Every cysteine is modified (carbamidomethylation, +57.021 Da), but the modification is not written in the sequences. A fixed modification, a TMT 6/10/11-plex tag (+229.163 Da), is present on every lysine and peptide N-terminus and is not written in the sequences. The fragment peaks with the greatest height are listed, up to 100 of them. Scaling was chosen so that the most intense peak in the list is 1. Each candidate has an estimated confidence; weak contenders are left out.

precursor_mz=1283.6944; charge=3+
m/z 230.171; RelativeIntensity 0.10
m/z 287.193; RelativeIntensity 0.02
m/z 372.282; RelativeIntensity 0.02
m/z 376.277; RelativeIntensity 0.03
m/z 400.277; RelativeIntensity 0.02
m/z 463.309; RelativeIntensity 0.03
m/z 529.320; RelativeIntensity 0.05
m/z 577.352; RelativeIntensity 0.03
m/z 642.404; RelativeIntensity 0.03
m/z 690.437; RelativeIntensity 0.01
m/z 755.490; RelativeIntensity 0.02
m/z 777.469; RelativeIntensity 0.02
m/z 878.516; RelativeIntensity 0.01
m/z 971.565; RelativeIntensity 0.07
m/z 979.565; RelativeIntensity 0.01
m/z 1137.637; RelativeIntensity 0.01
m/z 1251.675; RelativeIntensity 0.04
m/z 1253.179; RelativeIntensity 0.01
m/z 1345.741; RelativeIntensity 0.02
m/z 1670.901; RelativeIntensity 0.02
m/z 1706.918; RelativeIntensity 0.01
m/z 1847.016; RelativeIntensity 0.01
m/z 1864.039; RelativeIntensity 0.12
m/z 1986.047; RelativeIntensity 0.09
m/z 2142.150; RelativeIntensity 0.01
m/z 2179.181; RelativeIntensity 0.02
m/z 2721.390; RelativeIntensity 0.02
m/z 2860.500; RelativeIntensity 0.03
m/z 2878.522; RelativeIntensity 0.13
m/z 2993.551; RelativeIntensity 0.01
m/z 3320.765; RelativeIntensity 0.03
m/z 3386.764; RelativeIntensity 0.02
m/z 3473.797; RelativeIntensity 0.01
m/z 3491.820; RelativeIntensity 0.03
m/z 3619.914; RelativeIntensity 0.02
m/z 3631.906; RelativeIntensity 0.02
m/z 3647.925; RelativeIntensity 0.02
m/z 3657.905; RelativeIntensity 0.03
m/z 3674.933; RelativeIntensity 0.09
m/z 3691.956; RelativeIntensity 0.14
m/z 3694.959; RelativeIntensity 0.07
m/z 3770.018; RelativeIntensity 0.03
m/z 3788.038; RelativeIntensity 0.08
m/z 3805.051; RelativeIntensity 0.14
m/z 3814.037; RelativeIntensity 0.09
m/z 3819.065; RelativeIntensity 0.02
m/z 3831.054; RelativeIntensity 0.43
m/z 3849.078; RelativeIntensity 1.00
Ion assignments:
mz,ion
376.277,y1 +K
463.309,y2 +S
577.352,y3 +N
690.437,y4 +L
777.469,y5 +S
878.516,y6 +T
979.565,y7 +T
1137.637,y9 +SA
1251.675,y10 +N
1864.039,y15
2179.181,y18 +LSD
2878.522,y24
2993.551,y25 +D
3320.765,y28 +ILT
287.193,b1 +G
400.277,b2 +I
529.320,b3 +E
642.404,b4 +I
755.490,b5 +L
971.565,b7 +TD
1345.741,b10 +MSR
1670.901,b13 +PVE
1986.047,b16 +LSD
2142.150,b17 +R
3386.764,b29
3473.797,b30 +S
1847.016,y15-NH3
2860.500,y24-H2O
372.282,a2
3849.078,p
230.171,tag ion
Rank 1: GIEILTDMSRPVELSDRETLLNSATTSLNSK (firm, 99%)
Calculated monoisotopic mass: 3848.0607 Da; Precursor error: +0.2 ppm; Matched intensity: 62%; Cleavages seen: 20 of 30; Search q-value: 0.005; Source protein: T-complex protein 1 subunit delta (CCT4, P50991); Residues: 144-174; Protein's organism: Homo sapiens

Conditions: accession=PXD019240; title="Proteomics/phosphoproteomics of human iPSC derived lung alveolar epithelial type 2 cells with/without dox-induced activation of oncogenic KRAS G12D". Sample: Homo sapiens. Digestion enzyme: trypsin. These spectra were measured on Q Exactive HF-X. These are deconvoluted peaks, so an ion of higher charge, the precursor included, can appear at its 1+ m/z.